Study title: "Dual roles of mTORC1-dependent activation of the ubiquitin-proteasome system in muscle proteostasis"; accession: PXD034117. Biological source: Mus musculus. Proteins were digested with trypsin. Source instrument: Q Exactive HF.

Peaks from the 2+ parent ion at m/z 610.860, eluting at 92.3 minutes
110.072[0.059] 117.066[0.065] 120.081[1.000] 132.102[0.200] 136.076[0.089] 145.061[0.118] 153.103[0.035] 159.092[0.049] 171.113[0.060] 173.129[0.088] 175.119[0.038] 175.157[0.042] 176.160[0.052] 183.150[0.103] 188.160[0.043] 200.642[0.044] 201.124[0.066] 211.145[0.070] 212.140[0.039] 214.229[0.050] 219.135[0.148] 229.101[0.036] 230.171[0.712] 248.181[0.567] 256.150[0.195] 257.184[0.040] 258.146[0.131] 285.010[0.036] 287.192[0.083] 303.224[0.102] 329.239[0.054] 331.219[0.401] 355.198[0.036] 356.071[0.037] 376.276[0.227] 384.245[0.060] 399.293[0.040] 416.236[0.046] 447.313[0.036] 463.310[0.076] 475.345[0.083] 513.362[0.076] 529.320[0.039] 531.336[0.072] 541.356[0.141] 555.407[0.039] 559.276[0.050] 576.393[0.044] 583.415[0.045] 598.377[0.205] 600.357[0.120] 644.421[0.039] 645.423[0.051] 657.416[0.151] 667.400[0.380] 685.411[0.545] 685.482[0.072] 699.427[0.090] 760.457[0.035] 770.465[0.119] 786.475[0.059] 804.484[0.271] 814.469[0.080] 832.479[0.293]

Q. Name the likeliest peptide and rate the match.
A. [TMT6plex]-TPIGSFLGSL
Est. probability: 99%

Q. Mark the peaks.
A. {"imm. F": 120.081, "whole tag": 230.171, "b5+": 685.411, "b1+": 331.219, "b5-H2O+": 667.400, "b6+": 832.479, "a6+": 804.484, "b4+": 598.377, "y1+": 132.102, "a5+": 657.416, "y2+": 219.135, "b3+": 541.356, "y3-H2O+": 258.146, "int. GS": 145.061, "int. PI-CO": 183.150, "a1+": 303.224, "b6-H2O+": 814.469, "a3+": 513.362, "int. PI": 211.145, "y2-H2O+": 201.124, "int. GS-CO": 117.066, "int. IG": 171.113, "int. PIGS": 355.198}